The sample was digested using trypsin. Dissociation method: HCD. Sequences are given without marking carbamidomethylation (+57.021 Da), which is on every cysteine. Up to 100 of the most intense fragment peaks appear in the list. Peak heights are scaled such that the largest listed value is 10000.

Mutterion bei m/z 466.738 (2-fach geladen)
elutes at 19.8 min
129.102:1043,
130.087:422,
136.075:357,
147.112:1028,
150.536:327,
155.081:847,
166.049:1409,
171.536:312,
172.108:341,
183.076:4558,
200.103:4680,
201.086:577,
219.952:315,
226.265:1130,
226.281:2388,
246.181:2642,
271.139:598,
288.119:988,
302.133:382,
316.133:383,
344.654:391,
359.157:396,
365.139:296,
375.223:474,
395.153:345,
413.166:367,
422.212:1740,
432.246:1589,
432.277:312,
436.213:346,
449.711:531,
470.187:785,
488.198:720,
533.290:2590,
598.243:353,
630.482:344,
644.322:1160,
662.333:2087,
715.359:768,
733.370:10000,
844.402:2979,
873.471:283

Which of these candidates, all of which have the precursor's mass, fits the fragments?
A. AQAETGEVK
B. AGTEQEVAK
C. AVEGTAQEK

A, i.e. AQAETGEVK. b and y ion matches: 9 for A, 2 for B and 1 for C.

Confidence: 99%
Peaks accounted for: 733.370 is y7; 200.103 is b2; 183.076 is b2-NH3; 844.402 is y8-NH3; 246.181 is y2; 533.290 is y5; 662.333 is y6; 422.212 is y8-H2O++; 432.246 is y4; 644.322 is y6-H2O; 129.102 is y1-H2O; 147.112 is y1; 288.119 is ETG internal; 715.359 is y7-H2O; 271.139 is b3; 201.086 is AE internal; 375.223 is y3; 130.087 is y1-NH3; 359.157 is AETG internal; 302.133 is AET internal; 172.108 is a2